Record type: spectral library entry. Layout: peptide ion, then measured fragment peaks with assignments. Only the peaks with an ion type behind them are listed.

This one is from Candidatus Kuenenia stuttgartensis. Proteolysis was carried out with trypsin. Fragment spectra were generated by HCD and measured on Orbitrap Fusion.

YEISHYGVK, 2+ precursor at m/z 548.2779
129.103 22 y1-H2O
130.087 15 y1-NH3
136.076 100 imm(Y)
147.114 22 y1
225.099 5 int(SH)
265.120 83 a2
293.115 69 b2
303.204 14 y3
338.184 6 int(ISH)
402.226 15 y7++
445.185 5 int(SHYG)
457.742 14 y8-H2O++
466.268 29 y4
466.747 5 y8++
501.248 6 int(ISHY)
603.328 20 y5
630.293 6 b5
690.360 71 y6
785.435 5 y7-H2O
803.445 100 y7
850.377 6 b7
914.477 9 y8-H2O
932.488 29 y8
Match probability: 0.99